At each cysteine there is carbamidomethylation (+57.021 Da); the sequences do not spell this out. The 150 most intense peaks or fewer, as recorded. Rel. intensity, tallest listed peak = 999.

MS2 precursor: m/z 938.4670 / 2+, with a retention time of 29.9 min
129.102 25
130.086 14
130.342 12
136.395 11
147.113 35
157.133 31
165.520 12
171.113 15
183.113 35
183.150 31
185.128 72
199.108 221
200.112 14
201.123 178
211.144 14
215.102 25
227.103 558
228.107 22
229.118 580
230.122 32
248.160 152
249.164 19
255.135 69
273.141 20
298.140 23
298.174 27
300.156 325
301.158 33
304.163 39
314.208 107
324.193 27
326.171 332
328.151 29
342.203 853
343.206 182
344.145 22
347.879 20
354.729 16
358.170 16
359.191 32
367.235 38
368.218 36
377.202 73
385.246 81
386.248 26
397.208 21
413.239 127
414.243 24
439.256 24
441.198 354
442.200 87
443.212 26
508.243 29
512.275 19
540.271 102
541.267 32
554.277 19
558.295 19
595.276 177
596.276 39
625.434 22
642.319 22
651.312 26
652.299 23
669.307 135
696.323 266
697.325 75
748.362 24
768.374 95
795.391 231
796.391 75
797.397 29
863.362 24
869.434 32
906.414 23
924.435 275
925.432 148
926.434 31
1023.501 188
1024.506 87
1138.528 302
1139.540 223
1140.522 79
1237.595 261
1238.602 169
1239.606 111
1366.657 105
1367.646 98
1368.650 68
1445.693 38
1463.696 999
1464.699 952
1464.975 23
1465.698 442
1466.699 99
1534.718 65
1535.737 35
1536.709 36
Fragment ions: 1463.696 -> y13, 1464.699 -> y13 iso1, 342.203 -> b3, 229.118 -> b2, 227.103 -> internal PE, 1465.698 -> y13 iso2, 441.198 -> internal PEVD, 326.171 -> internal PEV, 300.156 -> internal DLA, 1138.528 -> y10, 924.435 -> y8, 696.323 -> y6, 1237.595 -> y11, 795.391 -> y7, 1139.540 -> y10 iso1, 199.108 -> internal PE-CO, 1023.501 -> y9, 343.206 -> b3 iso1, 201.123 -> a2, 595.276 -> y5, 1238.602 -> y11 iso1, 248.160 -> y2, 925.432 -> y8 iso1, 669.307 -> internal PEVDVE, 413.239 -> b4, 1239.606 -> y11 iso2, 314.208 -> a3, 540.271 -> internal PEVDV, 1466.699 -> y13 iso3, 442.200 -> internal PEVD iso1, 1024.506 -> y9 iso1, 385.246 -> a4, 697.325 -> y6 iso1, 796.391 -> y7 iso1, 377.202 -> y3, 185.128 -> internal LA, 1534.718 -> y14, 596.276 -> y5 iso1, 1445.693 -> y13-H2O, 147.113 -> y1, 1535.737 -> y14 iso1, 301.158 -> internal DLA iso1, 230.122 -> b2 iso1, 359.191 -> y3-H2O, 541.267 -> internal PEVDV iso1, 926.434 -> y8 iso2, 157.133 -> internal LA-CO, 797.397 -> y7 iso2, 508.243 -> y4, 324.193 -> b3-H2O, 386.248 -> a4 iso1, 443.212 -> internal EVDV, 129.102 -> y1-H2O, 215.102 -> internal VD, 414.243 -> b4 iso1, 298.140 -> internal APE, 344.145 -> internal EVD, 228.107 -> internal PE iso1, 397.208 -> internal DLAP, 249.164 -> y2 iso1, 200.112 -> internal PE-CO iso1, 130.086 -> y1-NH3
Leading candidate: LDLAPEVDVEVTSMETK [99%]
Mass error: +0.6 ppm
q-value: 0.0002
Source protein: Small ribosomal subunit protein uS10 (rpsJ, P66328)
Position in protein: 88-104
Taxon: Helicobacter pylori

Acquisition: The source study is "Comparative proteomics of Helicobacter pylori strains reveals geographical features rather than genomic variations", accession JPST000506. Sample conditions: organism: Helicobacter pylori. The protease used was trypsin.